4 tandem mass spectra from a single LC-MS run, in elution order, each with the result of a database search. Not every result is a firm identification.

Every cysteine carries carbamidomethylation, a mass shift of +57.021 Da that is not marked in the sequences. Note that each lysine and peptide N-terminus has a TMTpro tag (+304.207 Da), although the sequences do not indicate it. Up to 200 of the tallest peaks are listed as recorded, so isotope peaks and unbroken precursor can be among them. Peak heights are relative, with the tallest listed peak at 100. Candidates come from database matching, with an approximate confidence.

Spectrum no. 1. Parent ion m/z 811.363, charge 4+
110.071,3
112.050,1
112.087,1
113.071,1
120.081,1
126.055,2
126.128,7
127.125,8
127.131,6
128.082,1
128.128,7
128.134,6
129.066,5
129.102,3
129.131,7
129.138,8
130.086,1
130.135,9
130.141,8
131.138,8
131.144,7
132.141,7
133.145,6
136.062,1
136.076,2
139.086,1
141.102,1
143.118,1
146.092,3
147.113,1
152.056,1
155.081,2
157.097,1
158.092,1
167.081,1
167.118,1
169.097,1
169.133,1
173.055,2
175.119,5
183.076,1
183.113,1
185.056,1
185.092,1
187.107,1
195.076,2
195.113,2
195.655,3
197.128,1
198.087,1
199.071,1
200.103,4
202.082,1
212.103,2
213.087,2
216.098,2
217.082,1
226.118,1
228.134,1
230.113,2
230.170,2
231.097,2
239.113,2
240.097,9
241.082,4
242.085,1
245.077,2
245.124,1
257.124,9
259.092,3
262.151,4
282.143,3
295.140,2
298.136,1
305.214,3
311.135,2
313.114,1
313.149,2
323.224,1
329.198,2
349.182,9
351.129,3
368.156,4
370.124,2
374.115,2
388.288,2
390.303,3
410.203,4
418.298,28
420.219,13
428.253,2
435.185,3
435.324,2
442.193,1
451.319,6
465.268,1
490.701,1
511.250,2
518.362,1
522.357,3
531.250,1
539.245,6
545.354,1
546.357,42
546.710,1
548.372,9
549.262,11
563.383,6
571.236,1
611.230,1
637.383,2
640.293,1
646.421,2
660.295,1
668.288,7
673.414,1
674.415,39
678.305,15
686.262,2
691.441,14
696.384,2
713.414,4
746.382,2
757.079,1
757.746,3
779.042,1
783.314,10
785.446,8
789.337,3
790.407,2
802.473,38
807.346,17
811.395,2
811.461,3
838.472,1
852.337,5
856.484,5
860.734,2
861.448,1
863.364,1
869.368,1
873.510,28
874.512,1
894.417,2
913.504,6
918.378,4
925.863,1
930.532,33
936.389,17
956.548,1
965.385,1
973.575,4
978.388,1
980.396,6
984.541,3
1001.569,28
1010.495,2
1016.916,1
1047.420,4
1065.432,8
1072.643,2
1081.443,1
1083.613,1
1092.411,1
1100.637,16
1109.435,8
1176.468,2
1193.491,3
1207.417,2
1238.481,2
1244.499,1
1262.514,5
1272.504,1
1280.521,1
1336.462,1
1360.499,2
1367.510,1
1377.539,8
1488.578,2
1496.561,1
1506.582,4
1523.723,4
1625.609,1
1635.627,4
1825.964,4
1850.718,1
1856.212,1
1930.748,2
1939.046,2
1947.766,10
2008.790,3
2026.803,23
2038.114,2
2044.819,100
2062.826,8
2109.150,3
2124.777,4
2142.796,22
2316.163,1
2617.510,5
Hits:
  IQQQAGAVPPSQEEDS[Phospho]QEEEEEASSR: 98%
Peak assignments: 112.087 imm R-NH3, 126.128 tag reporter, 127.125 tag reporter, 127.131 tag reporter, 128.128 tag reporter, 128.134 tag reporter, 129.066 int(AG), 129.131 tag reporter, 129.138 tag reporter, 130.135 tag reporter, 130.141 tag reporter, 131.138 tag reporter, 131.144 tag reporter, 132.141 tag reporter, 133.145 tag reporter, 157.097 int(PS-CO), 158.092 y1-NH3, 167.081 int(PS-H2O), 167.118 int(PP-CO), 169.133 int(VP-CO), 175.119 y1, 185.092 int(PS), 195.113 int(PP), 197.128 int(VP), 198.087 int(SQ-H2O), 200.103 int(QA), 216.098 int(SQ), 217.082 int(ED-CO), 228.134 int(GAV), 231.097 int(EE-CO), 241.082 int(EE-H2O), 242.085 int(EE-H2O) isotope, 245.077 int(ED), 245.124 y2-NH3, 257.124 int(QQ), 259.092 int(EE), 262.151 y2, 282.143 int(PPS), 295.140 int(PSQ-H2O), 305.214 cleaved tag, 313.149 int(PSQ), 349.182 y3, 390.303 a1, 410.203 int(PPSQ), 418.298 b1, 420.219 y4, 442.193 int(PSQE), 518.362 a2, 531.250 y5-H2O, 539.245 int(PPSQE), 546.357 b2, 549.262 y5, 571.236 int(PSQEE), 646.421 a3, 660.295 y6-H2O, 668.288 int(PPSQEE), 674.415 b3, 678.305 y6, 686.262 int(PSQEED), 785.446 b4-NH3, 789.337 y7-H2O, 802.473 b4, 807.346 y7, 856.484 b5-NH3, 873.510 b5, 874.512 b5 isotope, 913.504 b6-NH3, 918.378 y8-H2O, 925.863 y16-H3PO4(2+), 930.532 b6, 936.389 y8, 973.575 a7, 984.541 b7-NH3, 1001.569 b7, 1047.420 y9-H2O, 1065.432 y9, 1072.643 a8, 1083.613 b8-NH3, 1100.637 b8, 1176.468 y10-NH3, 1193.491 y10, 1262.514 y11-H3PO4, 1360.499 y11, 1377.539 y12-H3PO4, 1506.582 y13-H3PO4, 1635.627 y14-H3PO4, 1850.718 y16-H3PO4, 1947.766 y17-H3PO4, 2044.819 y18-H3PO4, 2124.777 y18-H2O, 2142.796 y18

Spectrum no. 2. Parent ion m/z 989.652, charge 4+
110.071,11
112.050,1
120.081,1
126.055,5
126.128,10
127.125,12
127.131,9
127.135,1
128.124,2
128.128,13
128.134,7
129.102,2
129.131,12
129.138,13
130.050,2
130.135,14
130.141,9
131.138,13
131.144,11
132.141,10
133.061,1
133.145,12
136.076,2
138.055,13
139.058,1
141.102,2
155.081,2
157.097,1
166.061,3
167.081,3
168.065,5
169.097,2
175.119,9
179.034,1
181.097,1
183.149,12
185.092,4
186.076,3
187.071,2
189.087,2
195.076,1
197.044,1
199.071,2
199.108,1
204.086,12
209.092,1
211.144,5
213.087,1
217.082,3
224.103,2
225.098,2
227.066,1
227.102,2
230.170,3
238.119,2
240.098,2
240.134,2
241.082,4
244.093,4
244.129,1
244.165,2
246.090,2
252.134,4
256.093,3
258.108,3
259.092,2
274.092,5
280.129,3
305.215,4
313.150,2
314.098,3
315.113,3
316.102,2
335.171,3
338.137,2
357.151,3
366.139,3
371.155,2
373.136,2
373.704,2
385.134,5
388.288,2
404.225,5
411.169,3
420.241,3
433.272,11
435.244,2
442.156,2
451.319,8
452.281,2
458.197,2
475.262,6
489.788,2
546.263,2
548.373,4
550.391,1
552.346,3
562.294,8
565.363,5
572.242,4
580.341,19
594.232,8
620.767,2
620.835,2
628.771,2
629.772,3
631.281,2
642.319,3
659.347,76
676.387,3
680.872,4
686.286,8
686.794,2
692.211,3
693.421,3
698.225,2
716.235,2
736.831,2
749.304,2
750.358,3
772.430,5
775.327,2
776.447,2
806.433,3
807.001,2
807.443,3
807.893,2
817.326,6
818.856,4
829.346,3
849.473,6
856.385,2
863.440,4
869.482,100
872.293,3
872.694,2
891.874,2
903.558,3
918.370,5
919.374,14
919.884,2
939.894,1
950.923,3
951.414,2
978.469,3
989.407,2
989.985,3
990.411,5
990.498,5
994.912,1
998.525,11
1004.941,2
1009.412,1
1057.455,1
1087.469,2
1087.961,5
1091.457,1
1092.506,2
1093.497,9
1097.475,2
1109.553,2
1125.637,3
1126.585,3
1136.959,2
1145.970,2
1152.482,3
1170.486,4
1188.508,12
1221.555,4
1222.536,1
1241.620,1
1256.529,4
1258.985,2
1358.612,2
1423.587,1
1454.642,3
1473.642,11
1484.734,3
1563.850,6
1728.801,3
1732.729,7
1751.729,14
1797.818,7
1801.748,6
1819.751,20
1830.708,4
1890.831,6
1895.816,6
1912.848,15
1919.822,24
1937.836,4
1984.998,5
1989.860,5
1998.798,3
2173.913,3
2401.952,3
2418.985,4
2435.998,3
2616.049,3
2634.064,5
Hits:
  NQS[Phospho]DLDDQHDYDSVASDEDT[Phospho]DQEPLPSAGATR: 50%
  NQS[Phospho]DLDDQHDYDSVAS[Phospho]DEDTDQEPLPSAGATR: 25%
  NQS[Phospho]DLDDQHDYDS[Phospho]VASDEDTDQEPLPSAGATR: 20%
The doubt is over which residue is modified.
Peak assignments, assuming the first: 110.071 imm H, 126.128 tag reporter, 127.125 tag reporter, 127.131 tag reporter, 127.135 tag reporter, 128.124 tag reporter, 128.128 tag reporter, 128.134 tag reporter, 129.131 tag reporter, 129.138 tag reporter, 130.135 tag reporter, 130.141 tag reporter, 131.138 tag reporter, 131.144 tag reporter, 132.141 tag reporter, 133.145 tag reporter, 136.076 imm Y, 157.097 int(PS-CO), 167.081 int(PS-H2O), 175.119 y1, 183.149 int(PL-CO), 185.092 int(PS), 199.108 int(EP-CO), 209.092 int(EP-H2O), 211.144 int(PL), 227.102 int(EP), 240.098 int(QE-H2O), 244.093 int(DQ), 258.108 int(QE), 305.215 cleaved tag, 313.150 int(PSAG), 373.136 int(DQE), 404.225 y4, 435.244 y9(2+), 475.262 y5, 562.294 y6, 642.319 y7-NH3, 659.347 y7, 772.430 y8, 829.346 b4, 869.482 y9, 998.525 y10, 1057.455 b6, 1109.553 y11-NH3, 1126.585 y11, 1241.620 y12, 1258.985 b19-NH3(2+), 1454.642 b10-H3PO4, 1732.729 b12-H3PO4, 1819.751 b13-H3PO4, 1830.708 b12, 1989.860 b15-H3PO4, 1998.798 b14-H2O, 2435.998 b19-H3PO4

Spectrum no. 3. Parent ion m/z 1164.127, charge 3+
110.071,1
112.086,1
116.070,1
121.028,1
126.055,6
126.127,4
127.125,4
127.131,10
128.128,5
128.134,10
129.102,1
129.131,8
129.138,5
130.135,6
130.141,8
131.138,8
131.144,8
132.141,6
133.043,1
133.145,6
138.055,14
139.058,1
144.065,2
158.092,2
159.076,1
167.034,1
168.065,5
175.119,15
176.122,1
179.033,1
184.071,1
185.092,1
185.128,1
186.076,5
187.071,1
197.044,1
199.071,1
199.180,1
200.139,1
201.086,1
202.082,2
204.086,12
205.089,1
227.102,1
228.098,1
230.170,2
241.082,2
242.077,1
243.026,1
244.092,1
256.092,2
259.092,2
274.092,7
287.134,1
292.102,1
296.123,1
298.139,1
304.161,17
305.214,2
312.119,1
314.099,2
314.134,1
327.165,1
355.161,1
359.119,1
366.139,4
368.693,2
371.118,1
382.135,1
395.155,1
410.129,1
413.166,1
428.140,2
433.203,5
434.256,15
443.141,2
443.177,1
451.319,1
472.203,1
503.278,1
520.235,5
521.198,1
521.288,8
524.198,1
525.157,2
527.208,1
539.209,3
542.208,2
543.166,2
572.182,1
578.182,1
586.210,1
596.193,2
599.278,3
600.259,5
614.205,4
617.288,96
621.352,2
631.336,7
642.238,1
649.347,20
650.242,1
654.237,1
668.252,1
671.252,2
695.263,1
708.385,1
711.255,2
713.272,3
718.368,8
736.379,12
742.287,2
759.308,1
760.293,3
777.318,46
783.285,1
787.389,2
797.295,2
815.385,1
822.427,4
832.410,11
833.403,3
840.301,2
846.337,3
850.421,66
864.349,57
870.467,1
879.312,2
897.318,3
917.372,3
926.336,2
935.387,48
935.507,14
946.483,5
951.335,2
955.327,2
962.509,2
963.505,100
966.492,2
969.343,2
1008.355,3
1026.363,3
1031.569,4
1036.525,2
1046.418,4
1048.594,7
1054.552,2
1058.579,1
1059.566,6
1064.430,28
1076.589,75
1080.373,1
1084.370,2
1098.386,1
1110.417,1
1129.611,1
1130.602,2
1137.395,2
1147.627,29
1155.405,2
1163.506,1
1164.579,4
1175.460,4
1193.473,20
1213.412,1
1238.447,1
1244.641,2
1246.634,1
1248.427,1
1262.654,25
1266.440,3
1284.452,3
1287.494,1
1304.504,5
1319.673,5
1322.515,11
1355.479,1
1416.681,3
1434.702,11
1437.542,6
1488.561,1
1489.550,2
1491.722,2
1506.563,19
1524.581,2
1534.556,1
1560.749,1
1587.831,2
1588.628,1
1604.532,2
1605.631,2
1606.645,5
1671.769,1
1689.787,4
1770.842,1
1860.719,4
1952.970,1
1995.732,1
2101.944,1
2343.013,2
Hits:
  ESQSNLIADGDGS[Phospho]EVS[Phospho]DEEEASCPSEER: 99%
Peak assignments: 112.086 imm R-NH3, 126.127 tag reporter, 127.125 tag reporter, 127.131 tag reporter, 128.128 tag reporter, 128.134 tag reporter, 129.131 tag reporter, 129.138 tag reporter, 130.135 tag reporter, 130.141 tag reporter, 131.138 tag reporter, 131.144 tag reporter, 132.141 tag reporter, 133.043 imm C(cam), 133.145 tag reporter, 158.092 y1-NH3, 159.076 int(AS), 175.119 y1, 176.122 y1 isotope, 184.071 int(SN-H2O), 185.092 int(PS), 185.128 int(IA), 187.071 int(AD), 201.086 int(EA), 202.082 int(SN), 241.082 int(EE-H2O), 244.092 int(ADG), 259.092 int(EE), 287.134 y2-NH3, 296.123 int(PSE-H2O), 304.161 y2, 305.214 cleaved tag, 314.134 int(PSE), 359.119 int(ADGD), 433.203 y3, 434.256 b1, 443.177 int(PSEE), 503.278 b2-H2O, 520.235 y4, 521.288 b2, 599.278 y5-H2O, 600.259 y5-NH3, 617.288 y5, 621.352 a3, 631.336 b3-H2O, 649.347 b3, 708.385 a4, 718.368 b4-H2O, 736.379 b4, 759.308 y6-H2O, 760.293 y6-NH3, 777.318 y6, 822.427 a5, 832.410 b5-H2O, 833.403 b5-NH3, 846.337 y7-H2O, 850.421 b5, 864.349 y7, 917.372 y8-H2O, 935.387 y8, 935.507 a6, 946.483 b6-NH3, 951.335 y16-H3PO4(2+), 963.505 b6, 1046.418 y9-H2O, 1048.594 a7, 1058.579 b7-H2O, 1059.566 b7-NH3, 1064.430 y9, 1076.589 b7, 1129.611 b8-H2O, 1130.602 b8-NH3, 1147.627 b8, 1175.460 y10-H2O, 1193.473 y10, 1244.641 b9-H2O, 1262.654 b9, 1304.504 y11-H2O, 1319.673 b10, 1322.515 y11, 1416.681 b11-H2O, 1434.702 b11, 1437.542 y12, 1491.722 b12, 1506.563 y13-H3PO4, 1560.749 b13-H3PO4, 1604.532 y13, 1605.631 y14-H3PO4, 1689.787 b14-H3PO4

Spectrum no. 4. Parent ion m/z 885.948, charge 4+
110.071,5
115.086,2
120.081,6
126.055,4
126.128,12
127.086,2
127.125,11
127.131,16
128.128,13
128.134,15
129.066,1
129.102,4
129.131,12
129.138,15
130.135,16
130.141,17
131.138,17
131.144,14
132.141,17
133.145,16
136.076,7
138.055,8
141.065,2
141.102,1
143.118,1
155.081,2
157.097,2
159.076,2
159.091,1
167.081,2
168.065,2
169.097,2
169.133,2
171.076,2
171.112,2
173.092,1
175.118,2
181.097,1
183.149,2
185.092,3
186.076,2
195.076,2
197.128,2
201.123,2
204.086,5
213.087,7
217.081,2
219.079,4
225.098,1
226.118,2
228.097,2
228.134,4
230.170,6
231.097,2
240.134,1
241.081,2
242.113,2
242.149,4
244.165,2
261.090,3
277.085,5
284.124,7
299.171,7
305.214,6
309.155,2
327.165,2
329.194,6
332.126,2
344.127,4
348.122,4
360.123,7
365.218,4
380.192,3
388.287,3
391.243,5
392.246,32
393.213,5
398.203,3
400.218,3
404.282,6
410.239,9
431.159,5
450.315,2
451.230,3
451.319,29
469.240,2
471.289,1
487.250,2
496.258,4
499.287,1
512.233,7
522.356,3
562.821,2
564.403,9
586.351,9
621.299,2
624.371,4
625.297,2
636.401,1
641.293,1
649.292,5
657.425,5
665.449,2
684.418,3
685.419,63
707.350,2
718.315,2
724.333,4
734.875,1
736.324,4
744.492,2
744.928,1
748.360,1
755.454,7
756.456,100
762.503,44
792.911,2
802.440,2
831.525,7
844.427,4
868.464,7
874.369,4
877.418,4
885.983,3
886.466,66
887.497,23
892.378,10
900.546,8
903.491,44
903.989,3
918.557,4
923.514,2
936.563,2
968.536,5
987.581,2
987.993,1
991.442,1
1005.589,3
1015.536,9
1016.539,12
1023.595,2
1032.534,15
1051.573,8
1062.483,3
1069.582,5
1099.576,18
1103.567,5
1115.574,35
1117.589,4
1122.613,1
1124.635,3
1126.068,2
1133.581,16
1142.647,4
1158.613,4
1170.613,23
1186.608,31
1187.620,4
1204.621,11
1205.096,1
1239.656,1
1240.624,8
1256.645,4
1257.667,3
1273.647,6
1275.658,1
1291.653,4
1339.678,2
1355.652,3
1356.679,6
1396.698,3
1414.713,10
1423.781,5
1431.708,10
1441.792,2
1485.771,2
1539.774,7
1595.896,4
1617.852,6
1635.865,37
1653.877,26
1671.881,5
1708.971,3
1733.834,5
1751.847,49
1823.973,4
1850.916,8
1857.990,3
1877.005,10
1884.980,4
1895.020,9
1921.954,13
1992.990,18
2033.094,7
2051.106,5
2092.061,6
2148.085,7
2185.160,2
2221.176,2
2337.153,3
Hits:
  SPPVAM[Oxidation]ETASTGVAAVPDALDHSSS[Phospho]PTLK: 95%
Peak assignments: 110.071 imm H, 126.128 tag reporter, 127.125 tag reporter, 127.131 tag reporter, 128.128 tag reporter, 128.134 tag reporter, 129.102 int(GV-CO), 129.131 tag reporter, 129.138 tag reporter, 130.135 tag reporter, 130.141 tag reporter, 131.138 tag reporter, 131.144 tag reporter, 132.141 tag reporter, 133.145 tag reporter, 141.065 int(AS-H2O), 143.118 int(VA-CO), 155.081 int(TA-H2O), 157.097 int(GV), 159.076 int(AS), 169.133 int(PV-CO), 171.112 int(VA), 173.092 int(TA), 185.092 int(PD-CO), 197.128 int(PV), 213.087 int(PD), 219.079 int(AM[Oxidation]), 225.098 int(HS), 228.134 int(GVA), 231.097 int(ET), 242.149 int(VAA), 277.085 int(M[Oxidation]E), 284.124 int(PDA), 299.171 int(GVAA), 305.214 cleaved tag, 348.122 int(AM[Oxidation]E), 365.218 int(PPVA), 392.246 b1, 451.319 y1, 471.289 b2-H2O, 512.233 int(PDALD), 564.403 y2, 586.351 b3, 641.293 int(PPVAM[Oxidation]E), 649.292 int(PDALDH), 657.425 a4, 665.449 y3, 685.419 b4, 734.875 y10(2+), 744.492 y4-H2O, 756.456 b5, 762.503 y4, 831.525 y5-H3PO4, 903.491 b6, 918.557 y6-H3PO4, 968.536 b7-CH4SO, 987.993 y16-H2O(2+), 1005.589 y7-H3PO4, 1016.539 y6, 1032.534 b7, 1069.582 b8-CH4SO, 1103.567 y7, 1115.574 b8-H2O, 1133.581 b8, 1142.647 y8-H3PO4, 1186.608 b9-H2O, 1187.620 b9-H2O isotope, 1204.621 b9, 1240.624 y8, 1257.667 y9-H3PO4, 1273.647 b10-H2O, 1291.653 b10, 1355.652 y9, 1431.708 b12-H2O, 1441.792 y11-H3PO4, 1539.774 y11, 1653.877 y13-H3PO4, 1733.834 y13-H2O, 1751.847 y13, 1823.973 y15-H3PO4, 1850.916 y14, 1895.020 y16-H3PO4, 1921.954 y15, 1992.990 y16, 2051.106 y18-H3PO4, 2092.061 y17, 2337.153 y20

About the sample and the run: Organism(s): Rattus norvegicus. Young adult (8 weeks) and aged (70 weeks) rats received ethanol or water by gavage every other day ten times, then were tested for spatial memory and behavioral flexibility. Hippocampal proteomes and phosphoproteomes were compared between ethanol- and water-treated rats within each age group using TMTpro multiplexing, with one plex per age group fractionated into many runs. Sample conditions: material: hippocampus; time: young adult (8 weeks old at start); extract: phosphopeptide enrichment; tmt mix: ethanol gavage and water gavage rats; fraction: 3. The peptides come from proteins digested with trypsin. What were the spectra measured on? Q Exactive HF.